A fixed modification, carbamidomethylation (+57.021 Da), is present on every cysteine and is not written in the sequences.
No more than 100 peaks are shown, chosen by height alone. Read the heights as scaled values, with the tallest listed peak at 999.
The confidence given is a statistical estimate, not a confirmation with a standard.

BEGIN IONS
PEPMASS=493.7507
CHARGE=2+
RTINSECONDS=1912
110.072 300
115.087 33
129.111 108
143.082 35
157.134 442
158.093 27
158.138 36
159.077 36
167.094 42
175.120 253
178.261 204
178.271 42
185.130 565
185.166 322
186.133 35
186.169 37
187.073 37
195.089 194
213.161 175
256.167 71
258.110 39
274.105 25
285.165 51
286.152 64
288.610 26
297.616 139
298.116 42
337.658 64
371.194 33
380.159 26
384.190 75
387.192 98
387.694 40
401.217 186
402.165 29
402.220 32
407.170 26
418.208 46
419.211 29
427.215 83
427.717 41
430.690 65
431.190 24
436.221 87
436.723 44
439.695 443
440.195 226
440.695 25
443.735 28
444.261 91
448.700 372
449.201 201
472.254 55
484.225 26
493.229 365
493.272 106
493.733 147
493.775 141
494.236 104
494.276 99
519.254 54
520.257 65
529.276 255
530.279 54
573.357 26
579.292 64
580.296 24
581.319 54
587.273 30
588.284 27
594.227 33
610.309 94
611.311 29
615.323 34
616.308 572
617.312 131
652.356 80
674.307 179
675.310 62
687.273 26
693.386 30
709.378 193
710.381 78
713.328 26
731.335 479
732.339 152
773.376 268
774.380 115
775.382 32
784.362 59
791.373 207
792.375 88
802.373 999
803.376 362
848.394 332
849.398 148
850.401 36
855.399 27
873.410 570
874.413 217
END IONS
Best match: IAADSGAPER, probability 99%
PTMs: none
Chemical formula: C40H67N13O16
Monoisotopic mass: 985.4829 Da
Mass error: +4.0 ppm
Backbone bonds with an ion: 8 of 9
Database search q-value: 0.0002
Protein match: Molecular chaperone small heat shock protein (hsp, Q2KD97)
Protein positions: 40-49
Fragment ions:
ion	m/z
y1 +R	175.120
y3 +PE	401.217
y4 +A	472.254
y5 +G	529.276
y6 +S	616.308
y7 +D	731.335
y8 +A	802.373
y9 +A	873.410
b2 +IA	185.130
b3 +A	256.167
b4 +D	371.194
y1-NH3	158.093
y2-H2O	286.152
y3-NH3	384.190
y7-H2O	713.328
y8-H2O	784.362
y9-H2O	855.399
a2	157.134
internal-AA-CO	115.087
internal-AA	143.082
internal-AD-CO	159.077
internal-AD	187.073
internal-AAD	258.110
internal-ADS	274.105
a2 iso1	158.138
b2 iso1	186.133
y3 iso1	402.220
y5 iso1	530.279
y6 iso1	617.312
y7 iso1	732.339
y8 iso1	803.376
y9 iso1	874.413

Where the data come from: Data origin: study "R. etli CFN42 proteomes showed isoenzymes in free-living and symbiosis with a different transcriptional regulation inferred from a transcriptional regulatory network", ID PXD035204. The sample is from Rhizobium etli CFN 42. Sample conditions: strain: CFN42; material: bacteroids from root nodules; setting: symbiosis with Phaseolus vulgaris; time: 18 days post-inoculation. Proteins were digested with trypsin. Recorded with HCD fragmentation (instrument: LTQ).